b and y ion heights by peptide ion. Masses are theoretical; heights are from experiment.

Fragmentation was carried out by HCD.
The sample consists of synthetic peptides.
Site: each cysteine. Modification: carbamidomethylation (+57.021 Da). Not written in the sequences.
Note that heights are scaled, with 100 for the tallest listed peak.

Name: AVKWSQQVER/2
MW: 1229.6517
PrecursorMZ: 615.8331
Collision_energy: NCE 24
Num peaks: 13
171.113 3 b2
175.119 4 y1
299.208 11 b3
304.162 4 y2
485.287 13 b4
530.780 100 y8++
531.289 53 y4
580.315 10 y9++
659.347 4 y5
746.379 39 y6
932.458 80 y7
1056.547 5 b9
1060.553 11 y8

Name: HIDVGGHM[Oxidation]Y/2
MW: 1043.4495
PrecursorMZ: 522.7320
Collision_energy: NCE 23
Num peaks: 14
182.081 9 y1
251.150 35 b2
329.117 18 y2
358.677 10 b7++
366.177 6 b3
432.195 44 b8++
465.246 6 b4
522.267 100 b5
579.289 2 b6
580.218 6 y5
679.287 9 y6
716.347 19 b7
794.314 44 y7
907.398 13 y8

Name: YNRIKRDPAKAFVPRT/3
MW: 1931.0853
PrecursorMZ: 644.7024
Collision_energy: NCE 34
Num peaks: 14
120.066 16 y1
373.219 6 y3
416.251 9 b6++
434.215 5 b3
472.288 4 y4
473.764 100 b7++
493.793 7 y9++
619.356 13 y5
690.393 24 y6
730.910 7 b12++
749.946 5 y13++
780.444 14 b13++
818.488 8 y7
986.578 41 y9

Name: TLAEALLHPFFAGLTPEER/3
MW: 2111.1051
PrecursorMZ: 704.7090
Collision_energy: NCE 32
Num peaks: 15
175.119 14 y1
215.139 94 b2
265.632 14 y4++
286.176 25 b3
304.162 19 y2
530.257 39 y4
631.305 20 y5
632.322 16 y11++
700.852 20 y12++
801.410 34 y7
872.447 22 y8
949.494 51 y17++
1166.584 14 y10
1263.637 100 y11
1400.696 9 y12

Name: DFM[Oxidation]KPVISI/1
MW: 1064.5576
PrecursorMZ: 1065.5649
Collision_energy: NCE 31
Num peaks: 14
219.134 7 y2
263.103 38 b2
332.218 15 y3
410.138 100 b3
431.286 2 y4
528.339 75 y5
538.233 17 b4
635.286 13 b5
656.434 34 y6
734.354 43 b6
803.470 4 y7
847.438 48 b7
934.470 10 b8
950.538 4 y8

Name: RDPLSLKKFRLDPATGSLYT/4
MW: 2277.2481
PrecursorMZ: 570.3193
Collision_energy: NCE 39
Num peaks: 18
120.066 82 y1
272.135 61 b2
283.129 20 y2
369.188 9 b3
482.272 9 b4
490.624 41 b12+++
522.975 8 b13+++
546.654 9 b14+++
569.304 21 b5
599.344 13 b16+++
628.355 18 b17+++
682.388 19 b6
735.433 100 b12++
810.483 13 b7
819.478 20 b14++
898.513 9 b16++
898.999 16 y16++
942.029 16 b17++

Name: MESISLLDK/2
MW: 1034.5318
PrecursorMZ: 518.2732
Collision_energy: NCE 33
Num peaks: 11
147.113 35 y1
261.090 73 b2
262.140 30 y2
348.122 16 b3
375.224 27 y3
452.753 1 y8++
488.308 11 y4
575.340 47 y5
688.424 15 y6
775.456 100 y7
904.499 41 y8

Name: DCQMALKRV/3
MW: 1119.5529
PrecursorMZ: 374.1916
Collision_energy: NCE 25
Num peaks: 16
118.086 2 y1
201.645 2 y3++
258.187 7 y4++
274.187 4 y2
276.065 20 b2
293.705 27 y5++
359.226 65 y6++
402.282 15 y3
404.123 6 b3
423.255 100 y7++
503.270 50 y8++
515.366 10 y4
535.164 3 b4
586.404 12 y5
606.201 1 b5
717.444 3 y6

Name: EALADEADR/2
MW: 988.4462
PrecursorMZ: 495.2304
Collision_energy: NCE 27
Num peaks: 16
175.119 8 y1
201.087 33 b2
290.146 6 y2
303.130 1 y5++
314.171 10 b3
338.648 4 y6++
361.183 18 y3
385.208 2 b4
395.190 14 y7++
430.709 1 y8++
490.226 35 y4
500.235 1 b5
605.253 97 y5
676.290 100 y6
789.374 34 y7
860.411 4 y8

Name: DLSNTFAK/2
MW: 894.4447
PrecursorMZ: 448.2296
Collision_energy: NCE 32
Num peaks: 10
147.113 16 y1
218.150 17 y2
229.118 19 b2
316.150 2 b3
365.218 15 y3
466.266 12 y4
580.309 13 y5
667.341 100 y6
678.309 1 b6
780.425 1 y7

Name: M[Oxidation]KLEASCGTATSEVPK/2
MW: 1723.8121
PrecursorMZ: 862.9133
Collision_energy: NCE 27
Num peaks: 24
147.113 6 y1
244.166 100 y2
276.138 30 b2
343.234 6 y3
389.222 26 b3
518.264 14 b4
533.239 5 b10++
559.309 6 y5
589.301 17 b5
676.333 6 b6
731.393 6 y7
789.396 8 y15++
832.441 4 y8
836.364 5 b7
889.463 13 y9
893.386 9 b8
1049.493 13 y10
1065.470 6 b10
1136.525 28 y11
1207.562 28 y12
1336.605 32 y13
1382.593 7 b13
1449.689 27 y14
1481.661 28 b14

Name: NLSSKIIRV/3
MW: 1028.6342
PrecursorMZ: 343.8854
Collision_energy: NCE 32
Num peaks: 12
118.086 8 y1
228.134 4 b2
250.681 2 y4++
274.187 27 y2
314.729 12 y5++
358.245 13 y6++
387.271 100 y3
401.761 27 y7++
500.355 94 y4
628.450 22 y5
715.482 11 y6
802.515 6 y7

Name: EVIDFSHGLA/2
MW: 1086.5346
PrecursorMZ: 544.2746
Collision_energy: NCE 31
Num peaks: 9
229.118 63 b2
397.219 30 y4
430.219 4 y8++
484.251 24 y5
631.320 41 y6
746.347 100 y7
859.431 69 y8
885.410 2 b8
958.499 2 y9

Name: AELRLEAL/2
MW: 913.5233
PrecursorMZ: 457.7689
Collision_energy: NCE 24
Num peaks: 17
132.102 52 y1
201.087 38 b2
203.139 43 y2
292.182 1 b5++
314.171 6 b3
332.182 2 y3
356.703 11 b6++
392.222 18 b7++
422.250 2 y7++
445.266 2 y4
470.272 7 b4
583.356 17 b5
601.367 13 y5
712.399 76 b6
714.451 70 y6
783.436 100 b7
843.493 7 y7